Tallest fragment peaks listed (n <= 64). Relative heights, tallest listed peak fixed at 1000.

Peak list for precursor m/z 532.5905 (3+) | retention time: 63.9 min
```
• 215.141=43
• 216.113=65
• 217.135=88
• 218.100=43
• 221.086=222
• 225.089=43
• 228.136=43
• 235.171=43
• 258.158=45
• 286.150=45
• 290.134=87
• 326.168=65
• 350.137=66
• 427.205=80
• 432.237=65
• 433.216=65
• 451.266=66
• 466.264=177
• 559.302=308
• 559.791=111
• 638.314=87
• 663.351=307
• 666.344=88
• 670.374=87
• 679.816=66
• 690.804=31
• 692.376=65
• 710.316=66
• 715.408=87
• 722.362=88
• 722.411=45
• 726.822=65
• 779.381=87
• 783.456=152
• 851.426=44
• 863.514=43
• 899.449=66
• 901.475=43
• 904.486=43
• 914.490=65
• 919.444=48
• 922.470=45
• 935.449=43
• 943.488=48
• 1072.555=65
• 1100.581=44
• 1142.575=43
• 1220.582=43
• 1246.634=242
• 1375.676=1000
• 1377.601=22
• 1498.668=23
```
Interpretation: GYEEWMLNEIRR (confidence 0.90)
Elemental formula: C70H106N20O21S
Calculated monoisotopic mass: 1594.7562 Da
Precursor mass error: -4.1 ppm
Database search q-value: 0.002
Stretches of unproven order: G1-Y2, M6-R12
Matched peaks: y10 = 1375.676, y8^2 = 559.302, y9 = 1246.634, y7^2 = 466.264, y6-NH3 = 783.456, y5-NH3 = 670.374, b3 = 350.137, y7-NH3 = 914.490, y8-NH3 = 1100.581, int. LN = 228.136

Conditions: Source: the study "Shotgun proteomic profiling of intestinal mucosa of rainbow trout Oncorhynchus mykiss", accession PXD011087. Organism of origin: Oncorhynchus mykiss. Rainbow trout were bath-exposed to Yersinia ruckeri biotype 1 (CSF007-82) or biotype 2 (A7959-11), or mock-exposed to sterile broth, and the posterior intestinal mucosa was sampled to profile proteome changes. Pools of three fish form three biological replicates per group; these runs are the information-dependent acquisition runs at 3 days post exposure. Sample conditions: material: posterior intestinal mucosa; treatment: Yersinia ruckeri biotype 2 (A7959-11) bath exposure; time: 3 days post exposure; extract: FASP tryptic digest. Digestion enzyme: trypsin. Mass spectrometer: TripleTOF 5600.